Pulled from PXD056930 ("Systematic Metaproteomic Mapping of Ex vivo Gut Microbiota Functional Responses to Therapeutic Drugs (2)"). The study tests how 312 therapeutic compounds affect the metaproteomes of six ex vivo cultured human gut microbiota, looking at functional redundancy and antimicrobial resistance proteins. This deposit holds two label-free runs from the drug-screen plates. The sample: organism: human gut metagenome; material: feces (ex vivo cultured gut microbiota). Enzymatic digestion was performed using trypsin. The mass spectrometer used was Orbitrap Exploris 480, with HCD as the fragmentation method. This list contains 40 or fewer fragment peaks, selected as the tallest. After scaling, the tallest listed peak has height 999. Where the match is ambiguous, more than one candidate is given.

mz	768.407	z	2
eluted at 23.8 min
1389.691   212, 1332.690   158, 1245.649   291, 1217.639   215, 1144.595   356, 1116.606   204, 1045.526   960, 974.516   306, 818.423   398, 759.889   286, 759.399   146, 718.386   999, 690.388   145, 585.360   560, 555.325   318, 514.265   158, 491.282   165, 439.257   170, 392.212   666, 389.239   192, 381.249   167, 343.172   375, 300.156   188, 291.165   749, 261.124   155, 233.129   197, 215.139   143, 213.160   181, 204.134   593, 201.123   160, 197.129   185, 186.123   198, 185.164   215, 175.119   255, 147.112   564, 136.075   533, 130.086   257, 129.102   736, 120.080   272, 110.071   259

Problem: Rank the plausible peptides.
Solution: RADIVYPTEVTSGK
Estimated probability: 99%
Competing matches: none

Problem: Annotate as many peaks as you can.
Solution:
| m/z | ion |
|---|---|
| 718.386 | b6 |
| 1045.526 | b9 |
| 291.165 | y3 |
| 129.102 | y1-H2O |
| 392.212 | y4 |
| 204.134 | y2 |
| 147.112 | y1 |
| 136.075 | imm. Y |
| 818.423 | y8 |
| 343.172 | b3 |
| 1144.595 | b10 |
| 555.325 | b5 |
| 1245.649 | b11 |
| 759.889 | precursor-NH3(2+) |
| 130.086 | y1-NH3 |
| 185.164 | IV-CO internal |
| 1389.691 | b13 |
| 1116.606 | a10 |
| 186.123 | y2-H2O |
| 233.129 | YP-CO internal |
| 300.156 | ADI internal |
| 213.160 | IV internal |
| 491.282 | y5 |
| 201.123 | VT internal |
| 1332.690 | b12 |
| 514.265 | b9-H2O(2+) |
| 261.124 | YP internal |
| 759.399 | precursor-H2O(2+) |
| 690.388 | a6 |